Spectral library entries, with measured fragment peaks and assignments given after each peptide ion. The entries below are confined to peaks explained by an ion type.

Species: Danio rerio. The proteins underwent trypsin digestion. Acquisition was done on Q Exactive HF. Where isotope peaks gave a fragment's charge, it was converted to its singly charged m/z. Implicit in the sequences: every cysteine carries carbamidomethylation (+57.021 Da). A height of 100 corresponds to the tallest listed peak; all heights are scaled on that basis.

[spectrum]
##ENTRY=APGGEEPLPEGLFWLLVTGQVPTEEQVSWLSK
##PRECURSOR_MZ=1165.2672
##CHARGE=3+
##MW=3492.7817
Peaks
287.136 : 4 [int TGQ]
300.170 : 2 [int WL]
334.156 : 2 [int FW]
341.146 : 1 [int PGGE]
347.230 : 4 [y3]
386.203 : 4 [int VTGQ]
413.256 : 1 [int WLL]
447.237 : 1 [int LFW]
457.193 : 2 [int PTEE]
533.305 : 2 [y4]
541.224 : 5 [b6]
585.255 : 4 [int PTEEQ]
620.343 : 9 [y5]
684.318 : 5 [int PTEEQV]
719.404 : 3 [y6]
730.352 : 2 [int PEGLFW]
751.365 : 13 [b8]
847.462 : 2 [y7]
976.504 : 2 [y8]
1034.479 : 4 [b11]
1105.550 : 1 [y9]
1129.574 : 1 [b12-18]
1147.567 : 20 [b12]
1276.608 : 2 [b13-18]
1285.637 : 3 [y11-18]
1294.636 : 54 [b13]
1303.656 : 100 [y11]
1402.725 : 13 [y12]
1480.714 : 39 [b14]
1513.744 : 2 [y13-17]
1530.778 : 1 [y13]
1587.802 : 11 [y14]
1593.798 : 31 [b15]
1688.860 : 11 [y15]
1706.868 : 11 [b16]
1787.904 : 4 [y16]
1901.000 : 1 [y17]
1906.983 : 3 [b18]
2191.153 : 3 [b21]
Assignment confidence: 0.98

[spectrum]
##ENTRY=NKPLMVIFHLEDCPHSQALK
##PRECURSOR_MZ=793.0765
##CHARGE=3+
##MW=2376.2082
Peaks
183.149 : 4 [int PL-28]
185.164 : 3 [int VI-28]
211.144 : 5 [int PL]
213.160 : 4 [int VI]
225.134 : 3 [b2-18]
226.119 : 22 [b2-17]
243.146 : 7 [b2]
342.185 : 6 [int PLM]
441.254 : 10 [int PLMV]
546.323 : 3 [y5]
554.335 : 4 [int PLMVI]
701.408 : 3 [int PLMVIF]
780.435 : 4 [y7]
791.373 : 4 [y13(2+)]
940.465 : 14 [y8]
962.978 : 4 [y16(2+)]
1055.489 : 5 [y9]
1184.540 : 14 [y10]
1297.620 : 17 [y11]
1434.686 : 13 [y12]
1581.752 : 7 [y13]
1694.828 : 4 [b14]
2135.077 : 100 [y18]
Assignment confidence: 0.99